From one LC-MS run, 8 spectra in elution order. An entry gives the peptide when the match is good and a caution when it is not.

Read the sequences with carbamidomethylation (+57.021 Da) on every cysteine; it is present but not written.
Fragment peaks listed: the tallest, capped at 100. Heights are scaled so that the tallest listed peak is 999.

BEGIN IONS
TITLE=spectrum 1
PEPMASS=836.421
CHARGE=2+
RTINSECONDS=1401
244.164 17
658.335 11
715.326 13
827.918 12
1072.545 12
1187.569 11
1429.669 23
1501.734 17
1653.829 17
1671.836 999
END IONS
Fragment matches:
b6	715.33
prec-17^2	827.92
y9	1072.55
y10	1187.57
y12	1429.67
Best candidate: KNIEDN[+0.9840]SDKIYFGK
Confidence in the match: high

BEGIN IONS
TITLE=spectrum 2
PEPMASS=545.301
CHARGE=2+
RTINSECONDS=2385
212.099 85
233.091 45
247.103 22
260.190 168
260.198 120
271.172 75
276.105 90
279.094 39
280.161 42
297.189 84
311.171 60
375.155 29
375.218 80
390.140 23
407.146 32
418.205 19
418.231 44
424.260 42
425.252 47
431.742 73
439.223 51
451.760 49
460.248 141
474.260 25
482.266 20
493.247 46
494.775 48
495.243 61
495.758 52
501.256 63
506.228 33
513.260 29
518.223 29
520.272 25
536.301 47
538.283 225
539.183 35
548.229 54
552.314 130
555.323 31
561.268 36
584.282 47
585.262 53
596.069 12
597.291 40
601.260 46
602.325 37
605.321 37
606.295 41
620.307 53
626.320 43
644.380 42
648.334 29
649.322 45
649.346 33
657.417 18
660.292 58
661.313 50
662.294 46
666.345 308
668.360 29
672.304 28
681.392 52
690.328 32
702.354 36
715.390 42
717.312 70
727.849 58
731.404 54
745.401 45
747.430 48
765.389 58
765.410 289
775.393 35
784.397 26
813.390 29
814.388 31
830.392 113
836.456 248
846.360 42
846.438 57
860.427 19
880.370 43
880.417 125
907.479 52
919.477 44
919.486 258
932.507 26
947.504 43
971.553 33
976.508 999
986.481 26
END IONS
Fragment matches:
y2	260.20
internal-GT[-18.0106]AV	311.17
y3	375.22
b5	424.26
y8^2	460.25
internal-VQYD	506.23
y4-18	520.27
prec-18^2	536.30
y4	538.28
b6	552.31
y5-18	648.33
y5-17	649.32
y5	666.35
b7	715.39
y6	765.41
b8-17	813.39
b8	830.39
y7	836.46
y8	919.49
y9	976.51
Best candidate: IGT[-18.0106]AVQYDLK
Confidence in the match: high

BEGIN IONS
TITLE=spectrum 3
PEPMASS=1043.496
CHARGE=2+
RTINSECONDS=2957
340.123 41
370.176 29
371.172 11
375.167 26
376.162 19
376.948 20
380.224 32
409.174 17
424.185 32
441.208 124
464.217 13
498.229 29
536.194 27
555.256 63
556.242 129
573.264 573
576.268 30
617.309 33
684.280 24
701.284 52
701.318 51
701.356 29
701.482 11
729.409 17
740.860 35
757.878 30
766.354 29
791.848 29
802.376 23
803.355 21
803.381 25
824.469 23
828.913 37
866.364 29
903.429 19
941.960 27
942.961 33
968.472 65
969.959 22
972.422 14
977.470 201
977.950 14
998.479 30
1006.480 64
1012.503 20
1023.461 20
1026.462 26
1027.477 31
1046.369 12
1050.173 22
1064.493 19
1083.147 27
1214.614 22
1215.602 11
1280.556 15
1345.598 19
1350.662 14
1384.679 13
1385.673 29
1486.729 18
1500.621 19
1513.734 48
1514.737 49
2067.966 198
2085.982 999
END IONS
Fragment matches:
internal-PTGN	370.18
y5	375.17
y7-18	555.26
y7-17	556.24
y7	573.26
y8	701.32
y9	802.38
y10	903.43
b18^2	941.96
b19-18^2	968.47
b19^2	977.47
y20-17^2	1006.48
y13	1280.56
b13	1385.67
b14	1513.73
b14 13C	1514.74
Best candidate: GLIVHQGTDDFTTQPTGNAGG
Confidence in the match: high

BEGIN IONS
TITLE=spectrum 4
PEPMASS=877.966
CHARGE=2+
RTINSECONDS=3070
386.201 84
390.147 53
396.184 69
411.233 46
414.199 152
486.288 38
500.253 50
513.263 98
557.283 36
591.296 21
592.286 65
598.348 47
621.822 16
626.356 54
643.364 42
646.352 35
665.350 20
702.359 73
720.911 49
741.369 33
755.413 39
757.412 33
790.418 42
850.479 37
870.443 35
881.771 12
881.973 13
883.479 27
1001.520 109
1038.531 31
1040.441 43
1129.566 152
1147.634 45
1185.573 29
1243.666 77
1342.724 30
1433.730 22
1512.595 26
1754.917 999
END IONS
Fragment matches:
a5	386.20
b5-18	396.18
internal-PNAK	411.23
b5	414.20
b6	513.26
y5	591.30
y11^2	621.82
b7	626.36
y6-17	702.36
y13^2	720.91
y7	790.42
y9	1001.52
y10	1129.57
b12-17	1147.63
b13-18	1243.67
b15	1433.73
prec	1754.92
Best candidate: N[+0.9840]AAGVVIQPNAKPGDFR
Confidence in the match: high

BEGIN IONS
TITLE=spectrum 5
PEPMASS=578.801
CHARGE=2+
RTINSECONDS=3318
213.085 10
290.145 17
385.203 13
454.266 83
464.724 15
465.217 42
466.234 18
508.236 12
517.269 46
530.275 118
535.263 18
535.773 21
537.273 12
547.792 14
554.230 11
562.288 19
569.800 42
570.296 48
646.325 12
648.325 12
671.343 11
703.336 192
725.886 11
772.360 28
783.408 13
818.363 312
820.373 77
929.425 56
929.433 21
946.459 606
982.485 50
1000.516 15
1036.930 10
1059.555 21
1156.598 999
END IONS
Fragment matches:
y2	290.15
b4	454.27
y8-18^2	464.72
y8-17^2	465.22
y4	517.27
y9^2	530.28
prec-18^2	569.80
prec-18^2 13C	570.30
y6	703.34
y7	818.36
y8-17	929.43
y8	946.46
b9	982.49
prec	1156.60
Best candidate: PIKDGENIDR
Confidence in the match: very high

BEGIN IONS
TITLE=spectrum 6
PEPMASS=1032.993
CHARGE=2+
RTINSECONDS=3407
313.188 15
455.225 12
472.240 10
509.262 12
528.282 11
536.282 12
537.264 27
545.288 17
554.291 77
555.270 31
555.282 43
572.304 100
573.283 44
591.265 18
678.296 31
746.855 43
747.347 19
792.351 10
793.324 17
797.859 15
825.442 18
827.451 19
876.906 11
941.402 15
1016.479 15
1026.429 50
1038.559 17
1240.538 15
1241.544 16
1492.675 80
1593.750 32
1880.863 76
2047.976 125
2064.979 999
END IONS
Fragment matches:
b3	313.19
b6-18	554.29
b6-17	555.28
b6	572.30
y5	591.27
y6	678.30
y14^2	747.35
y7	793.32
y15^2	797.86
b9	825.44
y17^2	876.91
b11	1038.56
y11	1240.54
y11 13C	1241.54
y18	1880.86
prec	2064.98
Best candidate: ALQGTTPGVNVSFN[+0.9840]SGNMNR
Confidence in the match: low
Not ruled out: ALQGTTPGVNVSFNSGNMNR isolated at M+1 - very low; ALQGTTPGVN[+0.9840]VSFNSGNMNR - very low

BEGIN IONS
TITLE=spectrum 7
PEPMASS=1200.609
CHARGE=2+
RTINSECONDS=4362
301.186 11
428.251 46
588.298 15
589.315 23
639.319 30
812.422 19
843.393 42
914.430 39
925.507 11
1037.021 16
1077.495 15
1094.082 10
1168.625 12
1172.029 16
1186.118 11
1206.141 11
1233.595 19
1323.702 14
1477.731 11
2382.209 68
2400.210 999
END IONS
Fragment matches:
a3	301.19
b4	428.25
b9	812.42
y8	843.39
y9	914.43
b10	925.51
y10	1077.50
y12	1233.60
prec	2400.21
Best candidate: NTLVNGGGVILEGVYADGT[-18.0106]PNTTR
Confidence in the match: very low
Not ruled out: NTLVNGGGVILEGVYAD[-18.0106]GTPNTTR - very low

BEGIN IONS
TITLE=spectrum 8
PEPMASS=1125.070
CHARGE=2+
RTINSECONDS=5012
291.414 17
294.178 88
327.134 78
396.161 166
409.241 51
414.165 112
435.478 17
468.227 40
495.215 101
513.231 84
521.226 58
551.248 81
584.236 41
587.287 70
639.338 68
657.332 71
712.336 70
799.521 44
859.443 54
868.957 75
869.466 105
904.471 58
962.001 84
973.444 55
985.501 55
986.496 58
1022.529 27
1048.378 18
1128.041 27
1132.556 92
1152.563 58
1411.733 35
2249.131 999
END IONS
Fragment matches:
b2	327.13
b3-18	396.16
internal-PTPL	409.24
b3	414.17
b4-18	495.22
b4	513.23
internal-PTPLTE	639.34
y15^2	868.96
y15^2 13C	869.47
y17^2	962.00
y8	985.50
y8 13C	986.50
b9	1022.53
b12	1411.73
prec	2249.13
Best candidate: YYSVPTPLTELFFNTTIN[+0.9840]K
Confidence in the match: low
Not ruled out: YYSVPTPLTELFFN[+0.9840]TTINK - very low

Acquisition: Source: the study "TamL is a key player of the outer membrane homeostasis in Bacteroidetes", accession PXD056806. Material from Flavobacterium johnsoniae was analysed. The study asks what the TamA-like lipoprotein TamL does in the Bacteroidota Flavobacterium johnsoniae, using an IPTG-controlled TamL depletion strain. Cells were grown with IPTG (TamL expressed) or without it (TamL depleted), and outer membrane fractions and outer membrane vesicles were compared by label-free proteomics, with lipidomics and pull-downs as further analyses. Recorded for this sample: medium: CYE medium. Digested with trypsin. Mass spectrometer: timsTOF Pro.